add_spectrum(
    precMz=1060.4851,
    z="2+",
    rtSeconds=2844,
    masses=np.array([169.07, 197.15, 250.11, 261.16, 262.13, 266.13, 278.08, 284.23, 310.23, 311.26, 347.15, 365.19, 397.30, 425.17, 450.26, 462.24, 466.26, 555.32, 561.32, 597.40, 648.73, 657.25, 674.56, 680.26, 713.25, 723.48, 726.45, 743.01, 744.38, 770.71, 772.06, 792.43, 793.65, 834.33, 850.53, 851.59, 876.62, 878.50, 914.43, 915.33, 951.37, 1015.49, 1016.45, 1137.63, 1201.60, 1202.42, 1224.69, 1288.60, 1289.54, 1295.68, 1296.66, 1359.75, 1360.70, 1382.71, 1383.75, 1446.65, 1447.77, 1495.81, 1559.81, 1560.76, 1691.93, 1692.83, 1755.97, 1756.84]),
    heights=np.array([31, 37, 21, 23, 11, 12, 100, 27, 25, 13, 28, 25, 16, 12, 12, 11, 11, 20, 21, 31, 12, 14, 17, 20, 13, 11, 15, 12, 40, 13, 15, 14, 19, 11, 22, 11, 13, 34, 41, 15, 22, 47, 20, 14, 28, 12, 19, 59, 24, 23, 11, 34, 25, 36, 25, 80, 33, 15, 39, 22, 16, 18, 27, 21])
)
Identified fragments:
250.11  a2
261.16  b2-NH3
278.08  b2
347.15  b3-H2O
365.19  b3
425.17  y3
462.24  b4
561.32  b5
597.40  y5
657.25  b6-NH3
674.56  b6
744.38  y6
878.50  y16^2
914.43  y8
915.33  y8 isotope
1015.49  y9
1016.45  y9 isotope
1201.60  y10
1202.42  y10 isotope
1288.60  y11
1289.54  y11 isotope
1359.75  y12
1360.70  y12 isotope
1446.65  y13
1447.77  y13 isotope
1495.81  a14
1559.81  y14
1560.76  y14 isotope
1755.97  y16
1756.84  y16 isotope
Assignment: NYSPVLSASWTGIM(ox)GDYDK [firm, 99%]
Molecular formula: C94H138N22O32S | Mass error: -0.6 ppm | Share of listed intensity explained: 60% | Bonds covered: 13 of 18 | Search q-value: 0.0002 | Protein match: Peptidase M16 domain protein (Ccel_2447, B8I611) | Residues: 652-670 | Taxon: Ruminiclostridium cellulolyticum | Stretches of unproven order: N1-Y2, G12-I13, G15-D16, Y17-K19

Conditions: Recorded for this sample: organism: Ruminiclostridium cellulolyticum + Desulfovibrio vulgaris + Methanospirillum hungatei + Methanosaeta concilii; strain: H10 + Hildenborough + JF-1 + GP6; material: cells (quad-culture cell pellet); medium: modified VM medium with 10 g/L cellulose. Proteins were cut into peptides with trypsin. Run on LTQ Orbitrap Elite, fragmented with HCD. MS2 resolution: low (0.5 m/z tolerance).